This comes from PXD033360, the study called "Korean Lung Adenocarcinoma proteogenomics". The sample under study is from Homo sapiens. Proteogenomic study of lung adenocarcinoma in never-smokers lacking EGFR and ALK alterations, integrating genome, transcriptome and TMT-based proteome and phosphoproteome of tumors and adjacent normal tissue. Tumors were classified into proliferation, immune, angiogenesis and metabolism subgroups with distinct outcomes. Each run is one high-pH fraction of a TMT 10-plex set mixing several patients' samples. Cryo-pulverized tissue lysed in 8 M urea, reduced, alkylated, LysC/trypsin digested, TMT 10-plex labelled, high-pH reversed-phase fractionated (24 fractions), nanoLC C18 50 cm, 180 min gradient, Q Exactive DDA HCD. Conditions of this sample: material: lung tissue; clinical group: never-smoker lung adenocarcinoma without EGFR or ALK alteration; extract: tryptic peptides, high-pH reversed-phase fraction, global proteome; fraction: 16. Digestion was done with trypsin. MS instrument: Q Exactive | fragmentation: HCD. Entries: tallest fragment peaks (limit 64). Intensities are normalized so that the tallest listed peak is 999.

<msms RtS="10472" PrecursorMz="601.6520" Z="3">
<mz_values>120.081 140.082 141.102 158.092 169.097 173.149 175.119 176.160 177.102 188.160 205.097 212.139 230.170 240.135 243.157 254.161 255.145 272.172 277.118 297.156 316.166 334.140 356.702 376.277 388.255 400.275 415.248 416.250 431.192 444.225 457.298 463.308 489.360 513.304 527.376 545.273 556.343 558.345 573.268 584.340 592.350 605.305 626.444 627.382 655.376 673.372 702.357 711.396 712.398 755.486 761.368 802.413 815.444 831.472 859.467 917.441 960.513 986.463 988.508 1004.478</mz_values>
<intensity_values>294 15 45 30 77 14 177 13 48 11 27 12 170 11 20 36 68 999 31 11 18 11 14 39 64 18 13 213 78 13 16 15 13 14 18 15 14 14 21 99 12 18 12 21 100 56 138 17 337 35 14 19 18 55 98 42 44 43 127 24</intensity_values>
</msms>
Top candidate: (+229.16)-WPAAGFELPAFDPR
Est. probability: 99%
Other contenders: none
Mods: a TMT 6/10/11-plex tag on the N-terminus | Monoisotopic mass: 1801.9354 Da | Share of listed intensity explained: 87% | Source protein: Bifunctional polynucleotide phosphatase/kinase (PNKP, Q96T60) | Position in protein: 331-344 | Species: Homo sapiens
Peak identities: 120.08 [Imm-F], 141.10 [int PA-CO], 158.09 [y1-NH3], 169.10 [int PA], 175.12 [y1], 177.10 [int GF-CO], 205.10 [int GF], 230.17 [whole tag], 240.14 [int PAA], 254.16 [y2-H2O], 255.15 [y2-NH3], 272.17 [y2], 277.12 [int FE], 297.16 [int PAAG], 316.17 [int PAF], 334.14 [int GFE], 388.26 [a1], 416.25 [b1], 431.19 [int PAFD], 444.23 [int PAAGF], 513.30 [b2], 556.34 [a3], 573.27 [int PAAGFE], 584.34 [b3], 605.31 [y5], 627.38 [a4], 655.38 [b4], 702.36 [y6], 712.40 [b5], 815.44 [y7], 831.47 [a6], 859.47 [b6], 960.51 [a7], 988.51 [b7]